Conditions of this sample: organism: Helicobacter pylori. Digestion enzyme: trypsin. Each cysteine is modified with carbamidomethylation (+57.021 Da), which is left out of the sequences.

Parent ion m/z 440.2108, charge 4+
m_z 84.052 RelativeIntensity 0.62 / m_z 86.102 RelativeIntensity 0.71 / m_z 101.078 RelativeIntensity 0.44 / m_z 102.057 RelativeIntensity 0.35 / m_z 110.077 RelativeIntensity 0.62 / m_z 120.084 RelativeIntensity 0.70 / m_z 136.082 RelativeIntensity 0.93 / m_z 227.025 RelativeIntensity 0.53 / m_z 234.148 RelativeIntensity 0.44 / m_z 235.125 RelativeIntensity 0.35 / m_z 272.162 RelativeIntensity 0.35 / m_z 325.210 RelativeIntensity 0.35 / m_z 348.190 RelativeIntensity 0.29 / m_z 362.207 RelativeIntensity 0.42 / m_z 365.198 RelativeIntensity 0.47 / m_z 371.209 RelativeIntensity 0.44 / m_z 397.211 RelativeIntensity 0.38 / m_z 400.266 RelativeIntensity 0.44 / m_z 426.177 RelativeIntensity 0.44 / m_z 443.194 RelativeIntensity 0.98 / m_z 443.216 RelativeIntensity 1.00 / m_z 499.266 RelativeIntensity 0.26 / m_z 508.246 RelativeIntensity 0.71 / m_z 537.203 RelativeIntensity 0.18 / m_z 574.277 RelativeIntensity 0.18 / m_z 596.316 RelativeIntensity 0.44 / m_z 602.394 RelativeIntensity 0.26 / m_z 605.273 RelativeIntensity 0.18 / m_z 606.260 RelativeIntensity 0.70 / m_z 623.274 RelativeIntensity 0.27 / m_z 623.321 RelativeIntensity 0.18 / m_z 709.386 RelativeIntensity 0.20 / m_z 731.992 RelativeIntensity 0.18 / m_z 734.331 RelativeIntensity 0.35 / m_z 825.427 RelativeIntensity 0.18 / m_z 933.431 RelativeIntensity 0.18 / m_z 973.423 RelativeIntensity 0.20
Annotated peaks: 234.148 y2 +SK, 397.211 y3 +Y, 136.082 b2(2+) +RN, 443.194 b4 +GD, 606.260 b5 +Y, 734.331 b6 +Q, 933.431 b8 +QA, 508.246 y4-18, 426.177 b4-17, 973.423 b9-17, 102.057 E immonium
Candidate: RNGDYQQAGEIEYSK
How sure: near certain, 99%
PTMs: none; Formula: C74H112N22O28; Calculated mass: 1756.8016 Da; Share of listed intensity explained: 36%; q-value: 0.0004; Protein: Chaperone protein ClpB (clpB, P71404); Position in protein: 488-502; Precursor neutral mass: 1756.814 Da